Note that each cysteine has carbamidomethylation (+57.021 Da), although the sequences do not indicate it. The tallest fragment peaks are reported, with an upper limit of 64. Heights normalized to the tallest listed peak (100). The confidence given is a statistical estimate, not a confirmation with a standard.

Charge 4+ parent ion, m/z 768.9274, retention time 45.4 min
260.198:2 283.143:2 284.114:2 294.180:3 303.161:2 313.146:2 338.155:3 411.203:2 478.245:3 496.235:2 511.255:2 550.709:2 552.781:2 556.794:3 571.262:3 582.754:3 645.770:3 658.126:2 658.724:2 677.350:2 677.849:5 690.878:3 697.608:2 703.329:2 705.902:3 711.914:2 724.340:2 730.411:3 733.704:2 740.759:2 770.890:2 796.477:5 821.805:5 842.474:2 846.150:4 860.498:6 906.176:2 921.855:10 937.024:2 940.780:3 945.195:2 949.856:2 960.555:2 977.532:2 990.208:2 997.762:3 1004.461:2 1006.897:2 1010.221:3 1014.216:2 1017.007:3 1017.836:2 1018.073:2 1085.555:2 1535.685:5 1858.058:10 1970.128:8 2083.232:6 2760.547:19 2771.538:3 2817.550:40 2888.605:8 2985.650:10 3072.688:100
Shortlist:
1. SPAGPEATAAHLLHQGLIIRPTPVAGGWVR (90%)
Molecular formula: C139H222N42O37; Precursor error: +0.8 ppm; Matched intensity: 60%; Protein match: Histidinol-phosphate aminotransferase 2 (hisC2, Q9A5B6); Protein positions: 327-356; Organism: Caulobacter vibrioides; Observed mass: 3071.680 Da; Stretches of unproven order: P5-A7, T8-A10, L13-H14, G16-R30
Assignments: b4 (313.15); b14++ (677.35); y20+++ (740.76); y15++ (796.48); y23+++ (821.81); y16++ (860.50); b12-H2O (1085.56); y18 (1970.13); y19 (2083.23); y26 (2760.55); y27 (2817.55); y28 (2888.61); y29 (2985.65); parent (3072.69)

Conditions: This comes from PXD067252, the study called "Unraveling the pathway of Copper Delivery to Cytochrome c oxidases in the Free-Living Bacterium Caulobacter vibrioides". The sample was sourced from Caulobacter vibrioides NA1000. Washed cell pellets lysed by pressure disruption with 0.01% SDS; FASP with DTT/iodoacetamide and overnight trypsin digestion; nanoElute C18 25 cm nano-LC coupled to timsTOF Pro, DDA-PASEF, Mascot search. Recorded for this sample: strain: NA1000; material: whole cells. The protease used was trypsin. Instrument used: timsTOF Pro.